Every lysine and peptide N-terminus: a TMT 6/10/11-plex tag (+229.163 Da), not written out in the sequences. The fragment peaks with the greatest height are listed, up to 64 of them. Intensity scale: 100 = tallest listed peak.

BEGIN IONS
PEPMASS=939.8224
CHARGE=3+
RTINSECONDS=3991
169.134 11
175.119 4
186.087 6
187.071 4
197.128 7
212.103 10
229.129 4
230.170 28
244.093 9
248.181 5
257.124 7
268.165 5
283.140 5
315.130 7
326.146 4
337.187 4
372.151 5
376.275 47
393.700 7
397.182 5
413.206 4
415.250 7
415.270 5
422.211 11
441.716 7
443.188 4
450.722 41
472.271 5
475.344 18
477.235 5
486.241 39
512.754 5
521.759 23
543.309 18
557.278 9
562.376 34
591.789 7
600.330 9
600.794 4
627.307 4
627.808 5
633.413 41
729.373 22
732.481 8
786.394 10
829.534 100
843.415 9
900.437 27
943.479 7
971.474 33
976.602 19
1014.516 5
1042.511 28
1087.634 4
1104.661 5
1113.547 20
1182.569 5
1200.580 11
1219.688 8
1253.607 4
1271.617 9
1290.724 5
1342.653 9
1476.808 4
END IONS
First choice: GQGAGEGGGAAASAAGGAADQFPVASVK
Probability correct: 99%
Alternatives: none
Modified residues: only the fixed ones
Elemental formula: C114[13C]8H195N33[15N]2O41
Error: -0.2 ppm
Bonds covered: 24 of 27
Taxon: Drosophila melanogaster
Observed mass: 2816.445 Da
Order not shown by the fragments: G1-Q2, G16-A18
Fragment ions: 829.53 y6, 376.28 y1, 633.41 y4, 562.38 y3, 971.47 b10, 230.17 intact tag, 1042.51 b11, 900.44 b9, 729.37 b6, 1113.55 b12, 976.60 y7, 543.31 b4, 475.34 y2, 169.13 int. PV-28, 1200.58 b13, 786.39 b7, 1271.62 b14, 244.09 int. DQ, 843.42 b8, 1342.65 b15, 600.33 b5, 1219.69 y9, 732.48 y5, 315.13 int. ADQ, 943.48 a10, 197.13 int. PV, 415.25 b2, 257.12 int. QGA, 186.09 int. QG, 1290.72 y10, 1182.57 b13-18, 415.27 y6^2, 268.17 int. PVA, 472.27 b3, 1014.52 a11, 1104.66 y8, 1087.63 y8-17, 1253.61 b14-18, 187.07 int. GE

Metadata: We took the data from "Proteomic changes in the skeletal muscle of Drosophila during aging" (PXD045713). The specimen is from Drosophila melanogaster. Protein digestion was performed with trypsin. Fragmentation was carried out by HCD, with Orbitrap Fusion as the instrument.